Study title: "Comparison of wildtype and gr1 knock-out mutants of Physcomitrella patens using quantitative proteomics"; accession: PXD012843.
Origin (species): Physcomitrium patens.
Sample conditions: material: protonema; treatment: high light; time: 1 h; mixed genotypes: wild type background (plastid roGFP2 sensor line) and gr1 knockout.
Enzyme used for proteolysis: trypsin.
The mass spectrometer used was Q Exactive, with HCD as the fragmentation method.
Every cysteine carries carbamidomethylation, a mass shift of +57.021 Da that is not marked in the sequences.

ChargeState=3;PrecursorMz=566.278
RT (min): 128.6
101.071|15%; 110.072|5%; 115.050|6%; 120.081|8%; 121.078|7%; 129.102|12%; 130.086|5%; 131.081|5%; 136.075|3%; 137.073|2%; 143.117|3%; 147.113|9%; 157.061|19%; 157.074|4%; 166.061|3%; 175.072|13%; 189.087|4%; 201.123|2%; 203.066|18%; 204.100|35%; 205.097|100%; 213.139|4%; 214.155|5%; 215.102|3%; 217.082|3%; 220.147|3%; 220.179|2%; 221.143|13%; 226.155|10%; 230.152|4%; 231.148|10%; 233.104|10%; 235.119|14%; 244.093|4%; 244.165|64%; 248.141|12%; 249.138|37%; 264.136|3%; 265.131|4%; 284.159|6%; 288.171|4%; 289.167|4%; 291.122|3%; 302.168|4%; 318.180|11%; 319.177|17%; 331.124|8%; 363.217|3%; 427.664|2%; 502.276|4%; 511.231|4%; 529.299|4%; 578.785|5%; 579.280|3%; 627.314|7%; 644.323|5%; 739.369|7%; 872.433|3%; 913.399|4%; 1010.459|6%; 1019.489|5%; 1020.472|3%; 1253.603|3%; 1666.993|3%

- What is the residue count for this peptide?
  Residue count: 15.

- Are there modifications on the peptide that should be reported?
  Modifications to report: none.

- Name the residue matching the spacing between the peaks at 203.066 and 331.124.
  Between the peaks lies a gap of 128.058, matching glutamine (Q), for which the residue mass is 128.059.

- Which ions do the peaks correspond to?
  147.113 is y1 +K, 244.165 is y2 +P, 529.299 is y5 +AVD, 644.323 is y6 +D, 872.433 is y8 +EV, 1019.489 is y9 +F, 578.785 is y10++ +H, 1253.603 is y11 +P, 627.314 is y11++, 203.066 is b2 +SD, 331.124 is b3 +Q, 129.102 is y1-H2O, 130.086 is y1-NH3, 226.155 is y2-H2O, 739.369 is y13-NH3++, 175.072 is a2, 511.231 is internal PHFE, 101.071 is immonium Q, 110.072 is immonium H, 120.081 is immonium F

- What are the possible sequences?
  1. SDQLPHFEVDAVDPK | almost certain

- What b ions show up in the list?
  b2 and b3.

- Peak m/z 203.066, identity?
  m/z 203.066: b2, the first 2 residues (SD), charge 1+.

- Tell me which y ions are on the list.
  y1, y2, y5, y6, y8, y9, y10 and y11.

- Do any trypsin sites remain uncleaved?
  No, none.